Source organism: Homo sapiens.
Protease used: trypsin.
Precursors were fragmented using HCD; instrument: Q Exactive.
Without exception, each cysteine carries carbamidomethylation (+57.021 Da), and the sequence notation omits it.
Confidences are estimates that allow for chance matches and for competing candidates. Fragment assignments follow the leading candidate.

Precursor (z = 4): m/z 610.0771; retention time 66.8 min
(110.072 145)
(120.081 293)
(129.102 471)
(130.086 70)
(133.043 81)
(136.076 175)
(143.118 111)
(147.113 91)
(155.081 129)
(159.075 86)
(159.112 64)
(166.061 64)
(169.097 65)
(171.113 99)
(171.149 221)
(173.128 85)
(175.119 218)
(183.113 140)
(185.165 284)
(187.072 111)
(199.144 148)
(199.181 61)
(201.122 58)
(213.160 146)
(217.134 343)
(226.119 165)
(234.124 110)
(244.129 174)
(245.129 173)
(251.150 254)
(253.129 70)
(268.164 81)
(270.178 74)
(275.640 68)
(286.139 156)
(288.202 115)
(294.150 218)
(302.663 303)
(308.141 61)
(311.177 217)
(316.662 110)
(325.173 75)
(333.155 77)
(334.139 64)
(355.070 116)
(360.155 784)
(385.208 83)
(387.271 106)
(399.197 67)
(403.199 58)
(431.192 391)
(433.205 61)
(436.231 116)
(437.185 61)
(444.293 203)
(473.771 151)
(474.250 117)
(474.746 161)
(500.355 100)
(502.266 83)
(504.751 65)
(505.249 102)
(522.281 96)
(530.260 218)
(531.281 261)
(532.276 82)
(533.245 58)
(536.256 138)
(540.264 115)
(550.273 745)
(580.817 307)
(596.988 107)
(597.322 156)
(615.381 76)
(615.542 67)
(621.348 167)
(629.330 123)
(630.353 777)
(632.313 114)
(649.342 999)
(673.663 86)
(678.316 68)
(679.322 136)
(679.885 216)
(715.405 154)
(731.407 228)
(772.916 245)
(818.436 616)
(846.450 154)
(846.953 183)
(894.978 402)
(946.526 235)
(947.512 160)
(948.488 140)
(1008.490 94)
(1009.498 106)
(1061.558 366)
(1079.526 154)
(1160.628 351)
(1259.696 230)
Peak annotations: 110.072: imm. H, 120.081: imm. F, 143.118: AV-CO internal, 159.075: TG internal, 171.113: AV internal, 171.149: VV-CO internal, 175.119: y1, 185.165: VI-CO internal, 187.072: DA internal, 199.144: VV internal, 213.160: VI internal, 217.134: PF-CO internal, 244.129: DK internal, 245.129: PF internal, 251.150: b2, 275.640: b5++, 286.139: DAV internal, 288.202: y2, 316.662: b6-NH3++, 325.173: b6++, 334.139: FDA internal, 360.155: PFD internal, 385.208: DAVV internal, 387.271: y3, 399.197: GQNV internal, 431.192: PFDA internal, 433.205: FDAV internal, 436.231: b4, 437.185: HGQN internal, 444.293: y4, 473.771: y9++, 504.751: b9++, 522.281: y10-H2O++, 530.260: PFDAV internal, 531.281: y10++, 533.245: b5-NH3, 540.264: b10++, 550.273: b5, 580.817: y11++, 596.988: y17+++, 597.322: y17+++ isotope, 621.348: y12-H2O++, 629.330: PFDAVV internal, 630.353: y6, 632.313: b6-NH3, 649.342: b6, 679.885: y13++, 715.405: y14++, 731.407: y7, 772.916: y15++, 818.436: y8, 846.450: y16++, 846.953: y16++ isotope, 894.978: y17++, 946.526: y9, 1008.490: b9, 1009.498: b9 isotope, 1061.558: y10, 1079.526: b10, 1160.628: y11, 1259.696: y12
Proposed peptides:
#1 IHGQNVPFDAVVVDKSTGEGVIR | 99%
Mods: none
Mass error: +1.3 ppm
Explained intensity: 74%
Cleavages seen: 19 of 22
Residues the ladder does not order: I1-H2, G3-Q4, G18-E19